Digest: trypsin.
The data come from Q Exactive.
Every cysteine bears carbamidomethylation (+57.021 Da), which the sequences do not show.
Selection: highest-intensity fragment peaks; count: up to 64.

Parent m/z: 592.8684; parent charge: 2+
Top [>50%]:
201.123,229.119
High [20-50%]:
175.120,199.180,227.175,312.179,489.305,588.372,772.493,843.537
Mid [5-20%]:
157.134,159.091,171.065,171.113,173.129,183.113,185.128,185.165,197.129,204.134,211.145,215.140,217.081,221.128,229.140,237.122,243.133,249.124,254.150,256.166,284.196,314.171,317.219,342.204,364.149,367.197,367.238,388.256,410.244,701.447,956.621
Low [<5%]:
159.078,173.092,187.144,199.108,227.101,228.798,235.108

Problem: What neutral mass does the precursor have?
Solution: It comes to 1183.722 Da, via (m/z − 1.00728) × 2.

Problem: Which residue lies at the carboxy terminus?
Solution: The residue is lysine (K).

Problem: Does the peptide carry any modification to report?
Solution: Negative.

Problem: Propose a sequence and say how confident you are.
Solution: VELAALVTALGK (prob. 0.99)

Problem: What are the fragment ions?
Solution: 157.134 (internal LA-CO) | 171.113 (internal LG) | 173.092 (internal TA) | 185.128 (internal LA) | 201.123 (a2) | 204.134 (y2) | 215.140 (internal EL-CO) | 229.119 (b2) | 243.133 (internal EL) | 256.166 (internal LAA) | 284.196 (internal ALV) | 314.171 (internal ELA) | 317.219 (y3) | 342.204 (b3) | 388.256 (y4) | 489.305 (y5) | 588.372 (y6) | 772.493 (y8) | 843.537 (y9) | 956.621 (y10)

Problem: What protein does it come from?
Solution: Endoplasmic reticulum oxidoreductin 1 (THAPSDRAFT_22890, B8C3R5, Thalassiosira pseudonana), residues 401 to 412.

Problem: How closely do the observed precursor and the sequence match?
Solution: The mass error is +3.9 ppm, as the calculated m/z is 592.8661.

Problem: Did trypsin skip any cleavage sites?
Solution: There are none.

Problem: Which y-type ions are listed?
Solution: y2, y3, y4, y5, y6, y8, y9 and y10.